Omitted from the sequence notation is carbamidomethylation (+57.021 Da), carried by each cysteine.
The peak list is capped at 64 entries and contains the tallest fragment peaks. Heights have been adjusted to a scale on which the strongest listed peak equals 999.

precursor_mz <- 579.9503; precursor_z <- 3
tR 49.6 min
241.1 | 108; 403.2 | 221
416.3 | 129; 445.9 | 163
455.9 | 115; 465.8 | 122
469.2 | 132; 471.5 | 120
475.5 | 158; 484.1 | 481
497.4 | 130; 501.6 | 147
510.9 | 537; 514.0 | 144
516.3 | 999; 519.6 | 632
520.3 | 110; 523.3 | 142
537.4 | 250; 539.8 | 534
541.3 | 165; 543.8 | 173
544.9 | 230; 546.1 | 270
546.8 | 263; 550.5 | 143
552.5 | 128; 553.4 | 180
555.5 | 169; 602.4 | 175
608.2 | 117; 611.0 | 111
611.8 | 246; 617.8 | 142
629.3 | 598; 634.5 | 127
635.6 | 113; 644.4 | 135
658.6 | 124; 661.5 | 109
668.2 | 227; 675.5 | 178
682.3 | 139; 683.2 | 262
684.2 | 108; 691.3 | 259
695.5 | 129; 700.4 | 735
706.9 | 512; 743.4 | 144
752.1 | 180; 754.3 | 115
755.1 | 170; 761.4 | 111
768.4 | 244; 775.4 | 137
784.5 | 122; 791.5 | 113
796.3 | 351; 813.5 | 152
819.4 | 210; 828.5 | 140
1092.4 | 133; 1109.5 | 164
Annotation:
y3+ 403.2
y4+ 516.3
y5+ 629.3
y6+ 700.4
y8+ 828.5
b5+ 683.2
b7++ 455.9
b8++ 484.1
b9++ 519.6
b10+ 1109.5
b10++ 555.5
b11++ 611.8
b12++ 668.2
y13-H2O++ 706.9
b9-H2O++ 510.9
b6+ or b14++ 796.3
b5+ isotope 684.2
Assignment: FCSCQLNGAALIQQK (likely, 80%); else FCSCQLNGAALLQQK (unlikely, 15%)
Observed mass: 1736.829 Da

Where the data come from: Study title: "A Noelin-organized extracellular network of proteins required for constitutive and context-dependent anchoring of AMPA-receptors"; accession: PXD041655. The study covers Mus musculus and Rattus norvegicus. Experimental condition: method: Orbitrap Elite, nanoLC-MS/MS, CID top-10, positive; genotype: Noelin-1/2/3 triple knockout; treatment: affinity purification with anti-GluA1-4 antibody mix. Protease used: trypsin. The data were collected using CID fragmentation. Expect fragment mass errors of up to 0.5 m/z.